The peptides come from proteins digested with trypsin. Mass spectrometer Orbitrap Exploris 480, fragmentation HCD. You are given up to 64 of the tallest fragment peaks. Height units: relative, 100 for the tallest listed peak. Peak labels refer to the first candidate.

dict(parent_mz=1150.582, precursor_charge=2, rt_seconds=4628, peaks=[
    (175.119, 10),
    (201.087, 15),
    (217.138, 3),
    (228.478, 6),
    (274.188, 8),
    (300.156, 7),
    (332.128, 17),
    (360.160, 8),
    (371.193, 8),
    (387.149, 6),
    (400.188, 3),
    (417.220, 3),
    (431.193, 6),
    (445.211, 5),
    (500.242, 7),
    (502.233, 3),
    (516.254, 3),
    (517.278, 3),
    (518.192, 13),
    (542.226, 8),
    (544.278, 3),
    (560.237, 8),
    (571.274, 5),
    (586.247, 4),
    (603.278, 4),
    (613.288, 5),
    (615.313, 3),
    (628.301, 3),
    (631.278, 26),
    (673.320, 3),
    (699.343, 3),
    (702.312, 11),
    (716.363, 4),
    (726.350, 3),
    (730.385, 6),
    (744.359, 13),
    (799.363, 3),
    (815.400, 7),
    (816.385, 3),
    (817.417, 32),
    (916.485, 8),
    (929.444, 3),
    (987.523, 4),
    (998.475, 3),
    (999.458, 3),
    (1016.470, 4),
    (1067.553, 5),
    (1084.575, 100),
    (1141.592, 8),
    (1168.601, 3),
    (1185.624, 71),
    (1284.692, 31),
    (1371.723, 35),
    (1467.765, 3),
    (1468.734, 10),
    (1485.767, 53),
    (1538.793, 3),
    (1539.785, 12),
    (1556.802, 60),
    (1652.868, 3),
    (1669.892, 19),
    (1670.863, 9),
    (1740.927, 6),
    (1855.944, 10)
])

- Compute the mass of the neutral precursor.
  Result 2299.149 Da; calc: (m/z − 1.00728) × 2.

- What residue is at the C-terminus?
  Arginine, R.

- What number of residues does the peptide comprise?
  Residues: 22.

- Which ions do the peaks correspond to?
  y1 +R	175.119
y2 +V	274.188
y4 +NE	517.278
y6 +VN	730.385
y7 +S	817.417
y8 +V	916.485
y9 +A	987.523
y10 +P	1084.575
y11 +T	1185.624
y12 +V	1284.692
y13 +S	1371.723
y14 +N	1485.767
y15 +A	1556.802
y16 +L	1669.892
y17 +A	1740.927
y18 +D	1855.944
b2 +AE	201.087
b3 +M	332.128
b4 +I	445.211
b5 +D	560.237
b6 +A	631.278
b7 +L	744.359
b8 +A	815.400
b9 +N	929.444
b10 +S	1016.470
y4-NH3	500.242
y10-NH3	1067.553
y11-NH3	1168.601
y14-H2O	1467.765
y14-NH3	1468.734
y15-H2O	1538.793
y15-NH3	1539.785
y16-NH3	1652.868
b5-H2O	542.226
b7-H2O	726.350
a4	417.220
a6	603.278
a7	716.363
IDA internal	300.156
MID internal	360.160
DALA internal	371.193
MIDA internal	431.193

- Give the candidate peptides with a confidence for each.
  #1 AEMIDALANSVTPAVSVNNEVR (very high, 99%)

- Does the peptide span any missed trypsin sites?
  No missed cleavages.